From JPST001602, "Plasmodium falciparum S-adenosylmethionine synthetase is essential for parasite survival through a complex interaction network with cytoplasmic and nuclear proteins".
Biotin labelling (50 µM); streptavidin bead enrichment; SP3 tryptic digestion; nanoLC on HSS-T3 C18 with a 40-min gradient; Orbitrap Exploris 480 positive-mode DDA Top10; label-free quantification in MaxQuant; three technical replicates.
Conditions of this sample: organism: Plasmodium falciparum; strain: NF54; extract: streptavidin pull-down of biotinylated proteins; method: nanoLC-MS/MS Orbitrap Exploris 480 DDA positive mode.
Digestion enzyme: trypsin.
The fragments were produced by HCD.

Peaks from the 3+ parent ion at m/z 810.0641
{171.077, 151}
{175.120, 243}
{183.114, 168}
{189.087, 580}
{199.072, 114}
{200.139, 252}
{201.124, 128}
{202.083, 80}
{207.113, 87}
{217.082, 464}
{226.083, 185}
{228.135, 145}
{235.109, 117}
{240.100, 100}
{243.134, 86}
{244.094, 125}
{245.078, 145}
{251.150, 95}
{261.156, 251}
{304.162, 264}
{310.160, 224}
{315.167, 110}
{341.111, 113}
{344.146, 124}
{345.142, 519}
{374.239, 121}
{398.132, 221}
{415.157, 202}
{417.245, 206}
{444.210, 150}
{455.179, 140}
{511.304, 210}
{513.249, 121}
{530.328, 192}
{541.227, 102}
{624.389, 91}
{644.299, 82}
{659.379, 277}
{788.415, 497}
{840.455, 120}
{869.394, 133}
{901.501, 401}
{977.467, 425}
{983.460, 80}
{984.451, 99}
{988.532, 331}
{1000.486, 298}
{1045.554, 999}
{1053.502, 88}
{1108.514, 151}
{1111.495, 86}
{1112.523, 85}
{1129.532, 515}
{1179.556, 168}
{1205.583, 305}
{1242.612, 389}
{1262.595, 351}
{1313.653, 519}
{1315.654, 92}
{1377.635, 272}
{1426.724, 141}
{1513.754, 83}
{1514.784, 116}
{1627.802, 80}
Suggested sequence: SEQVEDINSLAIEC[Carbamidomethyl]SELHINK
Certainty: secure
Modifications: carbamidomethylation on C14; Formula: C101H166N28O39S; Bonds covered: 15 of 20; Order not fixed by the main ion series: S1-E2, E5-I7, S15-E16, N20-K21
Peaks accounted for: a(2) (189.087), b(2)-H2O (199.072), b(2) (217.082), y(2) (261.156), int(INS) (315.167), int(VED) (344.146), b(3) (345.142), y(3) (374.239), b(4) (444.210), y(4) (511.304), y(5) (624.389), y(7) (840.455), y(8)-NH3 (983.460), y(8) (1000.486), y(9)-NH3 (1112.523), y(9) (1129.532), y(10) (1242.612), y(11) (1313.653), y(12) (1426.724), y(13) (1513.754), y(14) (1627.802)
Probably mixed in: ENDGC[Carbamidomethyl]GSLEELIER, 2+, precursor 810.87. Ions: y(1) (175.120), b(2) (244.094), y(2) (304.162), y(3) (417.245), y(4) (530.328), y(6) (788.415), y(7) (901.501), y(8) (988.532), y(9) (1045.554), y(10) (1205.583), y(12) (1377.635)